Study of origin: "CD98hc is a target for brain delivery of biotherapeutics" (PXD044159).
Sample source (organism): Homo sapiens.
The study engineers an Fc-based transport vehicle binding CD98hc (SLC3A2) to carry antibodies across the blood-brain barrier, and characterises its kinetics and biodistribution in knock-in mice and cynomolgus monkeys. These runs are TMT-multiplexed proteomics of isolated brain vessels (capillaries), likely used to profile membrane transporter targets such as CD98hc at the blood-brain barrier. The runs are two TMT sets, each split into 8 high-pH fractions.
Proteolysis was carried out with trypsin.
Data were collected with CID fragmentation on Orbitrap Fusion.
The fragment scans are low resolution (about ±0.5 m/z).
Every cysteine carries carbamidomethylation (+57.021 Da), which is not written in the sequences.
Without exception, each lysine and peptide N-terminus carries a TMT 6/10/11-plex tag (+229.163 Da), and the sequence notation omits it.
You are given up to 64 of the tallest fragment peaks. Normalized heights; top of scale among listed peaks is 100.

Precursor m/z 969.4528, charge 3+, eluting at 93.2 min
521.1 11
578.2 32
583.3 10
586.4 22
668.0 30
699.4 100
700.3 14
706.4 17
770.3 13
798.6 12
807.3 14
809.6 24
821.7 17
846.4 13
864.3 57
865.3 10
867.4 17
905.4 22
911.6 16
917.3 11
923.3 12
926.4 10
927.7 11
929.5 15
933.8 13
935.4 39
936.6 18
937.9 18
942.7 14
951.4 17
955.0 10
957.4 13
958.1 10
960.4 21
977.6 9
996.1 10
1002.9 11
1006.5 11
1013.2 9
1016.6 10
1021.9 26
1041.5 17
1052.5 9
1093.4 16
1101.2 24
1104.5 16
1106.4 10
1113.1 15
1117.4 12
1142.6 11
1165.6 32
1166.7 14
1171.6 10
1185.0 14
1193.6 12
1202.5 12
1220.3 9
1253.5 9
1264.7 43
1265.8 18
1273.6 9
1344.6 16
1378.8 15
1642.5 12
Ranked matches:
1) EQVLPAGQIVNCDCSAAGTQGN[Deamidated]ACR | probable
PTMs: deamidation on N22 | Formula: C113[13C]4H193N36[15N]O43S3 | Intensity explained: 57% | Cleavages seen: 16 of 24 | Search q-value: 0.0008 | Protein's organism: Homo sapiens | Order not shown by the fragments: E1-V3, P5-A6, G7-Q8, C12-D13, N22-R25
Labelled peaks: [(521.1, "y4"), (578.2, "y5"), (586.4, "b3"), (699.4, "b4"), (700.3, "b4 M+1"), (706.4, "y6"), (807.3, "y7"), (821.7, "y15(2+)"), (864.3, "y8"), (865.3, "y8 M+1"), (867.4, "b6"), (917.3, "y9-18"), (935.4, "y9"), (977.6, "b16-18(2+)"), (1006.5, "y10"), (1021.9, "b17(2+)"), (1041.5, "b18-18(2+)"), (1052.5, "b8"), (1093.4, "y11"), (1101.2, "b19(2+)"), (1104.5, "y21(2+)"), (1165.6, "b9"), (1166.7, "b9 M+1"), (1193.6, "b21(2+)"), (1253.5, "y12"), (1264.7, "b10"), (1265.8, "b10 M+1"), (1378.8, "b11"), (1642.5, "y15")]